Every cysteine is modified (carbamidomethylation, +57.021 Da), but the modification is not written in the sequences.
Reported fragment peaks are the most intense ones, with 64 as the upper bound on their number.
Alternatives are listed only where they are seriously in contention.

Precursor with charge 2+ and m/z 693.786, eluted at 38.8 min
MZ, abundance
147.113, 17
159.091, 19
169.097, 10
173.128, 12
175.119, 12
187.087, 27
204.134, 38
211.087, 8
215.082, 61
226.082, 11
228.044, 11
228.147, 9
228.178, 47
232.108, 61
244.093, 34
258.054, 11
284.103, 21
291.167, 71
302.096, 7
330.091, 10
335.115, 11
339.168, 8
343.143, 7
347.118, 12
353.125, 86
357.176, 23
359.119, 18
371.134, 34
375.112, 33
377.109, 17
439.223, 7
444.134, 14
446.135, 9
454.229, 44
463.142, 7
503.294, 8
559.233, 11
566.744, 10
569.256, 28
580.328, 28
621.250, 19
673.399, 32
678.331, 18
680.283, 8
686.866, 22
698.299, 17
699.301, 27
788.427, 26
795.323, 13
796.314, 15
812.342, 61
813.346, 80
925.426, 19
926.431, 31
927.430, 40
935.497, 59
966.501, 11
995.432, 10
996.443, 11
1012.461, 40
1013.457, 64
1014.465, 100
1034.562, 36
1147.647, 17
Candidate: [+27.9949]-WCSLNEDYSGK 0.90
Intensity explained: 35%
Bonds covered: 10 of 10
Neutral mass: 1385.557 Da
Peaks accounted for: 147.113 -> y1 | 204.134 -> y2 | 291.167 -> y3 | 454.229 -> y4 | 569.256 -> y5 | 698.299 -> y6 | 812.342 -> y7 | 925.426 -> y8 | 1012.461 -> y9 | 215.082 -> b1 | 375.112 -> b2 | 680.283 -> y6-H2O | 795.323 -> y7-NH3 | 995.432 -> y9-NH3 | 444.134 -> b3-H2O | 187.087 -> a1 | 347.118 -> a2 | 339.168 -> int. LNE-H2O | 357.176 -> int. LNE | 359.119 -> int. NED | 159.091 -> imm W | 996.443 -> y9-NH3 iso1

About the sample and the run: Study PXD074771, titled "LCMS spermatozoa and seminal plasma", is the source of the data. The sample originates from Equus caballus. Sample conditions: material: spermatozoa (semen pellet). Digestion enzyme: trypsin. Instrument used: Q Exactive HF. Fragmentation used: HCD.